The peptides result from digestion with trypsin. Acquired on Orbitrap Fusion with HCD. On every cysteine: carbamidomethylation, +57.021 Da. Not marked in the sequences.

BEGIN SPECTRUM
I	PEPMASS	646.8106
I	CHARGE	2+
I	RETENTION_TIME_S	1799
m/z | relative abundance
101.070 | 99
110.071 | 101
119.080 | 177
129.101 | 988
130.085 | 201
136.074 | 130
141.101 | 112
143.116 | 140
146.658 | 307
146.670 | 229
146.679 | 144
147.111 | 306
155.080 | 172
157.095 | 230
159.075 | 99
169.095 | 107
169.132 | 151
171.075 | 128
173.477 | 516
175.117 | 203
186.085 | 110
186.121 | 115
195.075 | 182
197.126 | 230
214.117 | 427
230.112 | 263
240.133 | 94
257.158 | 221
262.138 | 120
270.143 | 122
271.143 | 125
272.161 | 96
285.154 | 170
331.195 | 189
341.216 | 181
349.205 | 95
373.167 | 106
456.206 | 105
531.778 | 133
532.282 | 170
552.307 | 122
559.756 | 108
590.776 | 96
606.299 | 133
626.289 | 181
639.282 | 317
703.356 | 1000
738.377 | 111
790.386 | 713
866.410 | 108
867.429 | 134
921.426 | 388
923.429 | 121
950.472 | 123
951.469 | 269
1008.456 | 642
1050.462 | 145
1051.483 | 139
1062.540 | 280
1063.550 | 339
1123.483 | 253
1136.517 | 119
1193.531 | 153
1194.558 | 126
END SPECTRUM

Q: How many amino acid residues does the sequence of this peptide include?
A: The peptide is 14 residues long.

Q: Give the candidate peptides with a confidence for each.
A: {"VGGASMSPGAETTK": "99%"}

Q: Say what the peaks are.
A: 129.101 a2; 130.085 y1-NH3; 147.111 y1; 155.080 int PG; 157.095 b2; 159.075 int AS; 186.085 int GGA; 186.121 a3; 214.117 b3; 257.158 a4; 285.154 b4; 331.195 y3-H2O; 349.205 y3; 456.206 int PGAET; 559.756 y12-H2O++; 606.299 y6; 703.356 y7; 790.386 y8; 921.426 y9; 1008.456 y10; 1136.517 y12; 1193.531 y13

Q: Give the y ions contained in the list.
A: y1, y3, y6, y7, y8, y9, y10, y12 and y13.

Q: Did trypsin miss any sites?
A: No missed sites.

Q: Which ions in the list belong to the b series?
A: b2, b3 and b4.

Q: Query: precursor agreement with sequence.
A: Error -0.9 ppm vs. calculated m/z 646.8112.